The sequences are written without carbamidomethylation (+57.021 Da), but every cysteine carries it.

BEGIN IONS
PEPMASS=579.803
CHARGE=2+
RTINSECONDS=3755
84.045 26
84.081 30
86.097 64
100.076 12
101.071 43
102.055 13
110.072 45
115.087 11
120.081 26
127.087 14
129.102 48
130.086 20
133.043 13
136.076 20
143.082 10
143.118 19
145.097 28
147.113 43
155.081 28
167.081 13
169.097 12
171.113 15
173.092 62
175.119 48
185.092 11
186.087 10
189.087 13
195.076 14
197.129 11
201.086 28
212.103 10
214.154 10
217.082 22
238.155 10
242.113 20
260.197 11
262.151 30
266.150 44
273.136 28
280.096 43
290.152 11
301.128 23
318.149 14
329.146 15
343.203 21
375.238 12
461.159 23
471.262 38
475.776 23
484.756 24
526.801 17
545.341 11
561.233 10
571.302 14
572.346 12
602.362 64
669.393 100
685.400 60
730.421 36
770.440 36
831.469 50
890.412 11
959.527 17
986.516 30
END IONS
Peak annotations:
* 84.045 = immonium E-H2O
* 84.081 = immonium K-NH3
* 86.097 = immonium L/I
* 101.071 = immonium Q
* 102.055 = immonium E
* 129.102 = y1-H2O+
* 130.086 = y1-NH3+
* 145.097 = a2+
* 147.113 = y1+
* 155.081 = b2-H2O+
* 173.092 = b2+
* 242.113 = b3-H2O+
* 484.756 = y9-H2O++
* 572.346 = y5+
* 669.393 = y6+
* 770.440 = y7+
* 986.516 = y9+
Possible peptides:
#1 ATSETPPQLSK (firm, 98%)
Modified residues: none
Molecular formula: C49H83N13O19
Theoretical neutral mass: 1157.5928 Da
Matched intensity: 38%
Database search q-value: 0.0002
Neutral mass: 1157.591 Da
Residues whose order the peaks leave open: A1-T2, S3-E4, P7-S10
Probable second peptide in the scan: AEQTQGGLISR/2 at m/z 580.31, with y1+ 175.119, b2+ 201.086, y2+ 262.151, b3+ 329.146, y5+ 545.341, y6+ 602.362, y7+ 730.421, y8+ 831.469, y9+ 959.527

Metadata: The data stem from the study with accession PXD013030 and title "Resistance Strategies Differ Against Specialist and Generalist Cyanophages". The study examines how naturally resistant marine Synechococcus cyanobacteria resist infection by specialist and generalist cyanophages, and whether resistance acts outside the cell (blocking entry) or inside it (arrest during infection). Proteomics was run on cyanobacterial cultures infected with cyanophages, plus an uninfected culture. Experimental condition: organism: Synechococcus; treatment: uninfected. Enzymatic digestion was performed using trypsin. MS2 spectra: HCD, acquired on Q Exactive.